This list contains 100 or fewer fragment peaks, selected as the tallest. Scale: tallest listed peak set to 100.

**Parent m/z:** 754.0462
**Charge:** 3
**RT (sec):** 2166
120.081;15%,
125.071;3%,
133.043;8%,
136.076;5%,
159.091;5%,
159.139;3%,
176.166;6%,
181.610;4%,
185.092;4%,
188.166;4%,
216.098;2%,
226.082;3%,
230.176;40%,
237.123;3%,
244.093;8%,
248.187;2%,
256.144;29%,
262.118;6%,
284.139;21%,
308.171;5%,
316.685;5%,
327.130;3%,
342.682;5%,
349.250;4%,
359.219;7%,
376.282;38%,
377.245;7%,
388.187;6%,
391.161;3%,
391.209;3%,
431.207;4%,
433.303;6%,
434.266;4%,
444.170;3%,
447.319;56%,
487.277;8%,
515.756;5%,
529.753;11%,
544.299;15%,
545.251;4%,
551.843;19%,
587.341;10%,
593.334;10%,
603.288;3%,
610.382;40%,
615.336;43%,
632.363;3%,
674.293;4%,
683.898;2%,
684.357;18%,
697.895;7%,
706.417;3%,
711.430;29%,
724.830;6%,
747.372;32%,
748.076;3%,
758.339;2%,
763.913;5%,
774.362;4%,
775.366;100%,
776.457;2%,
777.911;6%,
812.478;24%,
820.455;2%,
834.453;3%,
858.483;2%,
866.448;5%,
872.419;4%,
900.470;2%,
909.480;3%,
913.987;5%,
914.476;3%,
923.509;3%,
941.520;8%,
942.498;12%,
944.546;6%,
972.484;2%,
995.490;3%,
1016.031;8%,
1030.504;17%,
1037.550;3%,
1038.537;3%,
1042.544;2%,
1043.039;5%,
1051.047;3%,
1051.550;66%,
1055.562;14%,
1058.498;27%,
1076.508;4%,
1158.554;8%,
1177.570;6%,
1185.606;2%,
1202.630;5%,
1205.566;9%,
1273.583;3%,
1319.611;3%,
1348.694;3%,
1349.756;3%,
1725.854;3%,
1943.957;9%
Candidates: {"(tmt)-EQGAC(cam)PWFNETTYAK(tmt)": "secure, 99%"}
Elemental formula: C96[13C]8H152N22[15N]2O30S
Calculated monoisotopic mass: 2259.1036 Da
Intensity explained: 61%
Backbone bonds with an ion: 14 of 14
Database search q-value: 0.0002
Protein: Ribonucleoside-diphosphate reductase 1 subunit alpha (nrdA, P00452)
Residues whose order the peaks leave open: none
Annotation: 120.08 -> F immonium, 133.04 -> C(cam) immonium, 136.08 -> Y immonium, 159.09 -> W immonium, 216.10 -> int NE-CO, 226.08 -> int NE-H2O, 244.09 -> int NE, 256.14 -> int PW-CO, 262.12 -> int FN, 284.14 -> int PW, 359.22 -> b1, 376.28 -> y1, 391.16 -> int FNE, 431.21 -> int PWF, 447.32 -> y2, 487.28 -> b2, 544.30 -> b3, 545.25 -> int PWFN, 587.34 -> a4, 610.38 -> y3, 615.34 -> b4, 711.43 -> y4, 747.37 -> a5, 758.34 -> b5-NH3, 775.37 -> b5, 812.48 -> y5, 872.42 -> b6, 923.51 -> y6-H2O, 941.52 -> y6, 1030.50 -> a7, 1037.55 -> y7-H2O, 1038.54 -> y7-NH3, 1055.56 -> y7, 1058.50 -> b7, 1177.57 -> a8, 1185.61 -> y8-NH3, 1202.63 -> y8, 1205.57 -> b8, 1319.61 -> b9

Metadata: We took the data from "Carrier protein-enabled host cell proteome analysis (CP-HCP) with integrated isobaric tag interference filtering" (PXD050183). Sample origin: Escherichia coli. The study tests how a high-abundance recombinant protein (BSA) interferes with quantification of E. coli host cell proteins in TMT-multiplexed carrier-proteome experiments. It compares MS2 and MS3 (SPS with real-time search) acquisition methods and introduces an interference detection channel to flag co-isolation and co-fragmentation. The digestion used trypsin. Instrument: Orbitrap Fusion, HCD.